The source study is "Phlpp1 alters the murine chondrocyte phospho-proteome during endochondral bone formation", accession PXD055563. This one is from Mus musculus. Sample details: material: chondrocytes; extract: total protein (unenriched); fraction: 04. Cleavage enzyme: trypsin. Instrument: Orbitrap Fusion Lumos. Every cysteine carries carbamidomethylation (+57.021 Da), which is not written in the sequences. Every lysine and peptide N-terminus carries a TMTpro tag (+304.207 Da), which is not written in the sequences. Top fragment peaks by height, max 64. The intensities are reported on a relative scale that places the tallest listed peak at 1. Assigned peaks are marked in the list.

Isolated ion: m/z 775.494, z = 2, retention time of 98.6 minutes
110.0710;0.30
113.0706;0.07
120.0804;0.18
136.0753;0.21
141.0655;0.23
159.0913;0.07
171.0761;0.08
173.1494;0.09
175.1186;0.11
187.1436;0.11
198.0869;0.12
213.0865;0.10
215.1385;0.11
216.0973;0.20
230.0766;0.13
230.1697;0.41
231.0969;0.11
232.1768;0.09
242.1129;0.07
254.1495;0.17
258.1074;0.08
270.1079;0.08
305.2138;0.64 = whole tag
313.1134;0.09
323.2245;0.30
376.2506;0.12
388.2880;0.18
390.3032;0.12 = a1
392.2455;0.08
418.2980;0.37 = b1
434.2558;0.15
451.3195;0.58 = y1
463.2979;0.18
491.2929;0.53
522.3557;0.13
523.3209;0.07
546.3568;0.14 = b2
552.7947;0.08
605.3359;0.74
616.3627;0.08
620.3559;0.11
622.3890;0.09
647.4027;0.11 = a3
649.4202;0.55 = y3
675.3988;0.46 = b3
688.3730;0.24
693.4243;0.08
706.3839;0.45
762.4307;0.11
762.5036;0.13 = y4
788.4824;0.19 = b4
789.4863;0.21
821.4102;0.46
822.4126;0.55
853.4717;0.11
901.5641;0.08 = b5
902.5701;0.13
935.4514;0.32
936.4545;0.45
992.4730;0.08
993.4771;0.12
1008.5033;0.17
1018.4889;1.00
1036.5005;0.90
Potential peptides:
- LQELLPTK (98%)
Intensity explained: 23%; Bonds covered: 6 of 7; Observed mass: 1548.973 Da; Order not fixed by the main ion series: P6-T7